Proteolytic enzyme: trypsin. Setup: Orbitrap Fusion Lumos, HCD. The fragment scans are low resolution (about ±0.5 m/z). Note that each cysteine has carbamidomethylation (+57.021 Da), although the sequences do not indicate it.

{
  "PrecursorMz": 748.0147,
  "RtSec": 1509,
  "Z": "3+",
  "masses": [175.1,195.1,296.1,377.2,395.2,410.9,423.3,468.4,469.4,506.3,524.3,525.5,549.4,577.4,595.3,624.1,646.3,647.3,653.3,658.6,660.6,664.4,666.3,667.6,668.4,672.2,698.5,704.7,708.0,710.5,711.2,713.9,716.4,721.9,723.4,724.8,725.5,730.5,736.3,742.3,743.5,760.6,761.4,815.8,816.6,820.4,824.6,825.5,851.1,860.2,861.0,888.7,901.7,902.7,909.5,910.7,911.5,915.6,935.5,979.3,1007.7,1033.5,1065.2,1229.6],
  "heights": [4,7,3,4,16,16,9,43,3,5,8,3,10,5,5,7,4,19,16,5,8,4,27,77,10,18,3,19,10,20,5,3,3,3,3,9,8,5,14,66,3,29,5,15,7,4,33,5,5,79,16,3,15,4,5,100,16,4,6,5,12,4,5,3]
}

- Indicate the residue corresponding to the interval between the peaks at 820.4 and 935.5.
  The step is 115.1; aspartate (D) has residue mass 115.0 and matches it.

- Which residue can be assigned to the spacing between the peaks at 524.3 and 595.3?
  Subtraction gives 71.0, which matches the residue mass of alanine (A) (71.0).

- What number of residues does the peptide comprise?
  Residues: 21.

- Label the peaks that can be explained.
  549.4 → y5
664.4 → y6 +D
820.4 → y7 +R
410.9 → y7++
935.5 → y8 +D
468.4 → y8++
624.1 → y11++ +PVD
667.6 → y12++ +S
724.8 → y13++ +D
760.6 → y14++ +A
824.6 → y15++ +Q
860.2 → y16++ +A
910.7 → y17++ +T
653.3 → y18+++ +H
1007.7 → y19++ +G
672.2 → y19+++
1065.2 → y20++ +D
710.5 → y20+++
423.3 → b4
524.3 → b5 +T
595.3 → b6 +A
723.4 → b7 +Q
909.5 → b9 +AD
646.3 → y6-H2O
1033.5 → y9-NH3
901.7 → y17-H2O++
506.3 → b5-H2O
577.4 → b6-H2O
395.2 → a4
647.3 → y6-NH3 or y18-H2O+++
815.8 → y15-H2O++ or y15-NH3++
742.3 → precursor-H2O+++
525.5 → b5 13C

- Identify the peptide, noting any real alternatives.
  IDGHTAQADSPVDDRDLSSSR
Confidence in the match: 99%
Alternative assignments: none found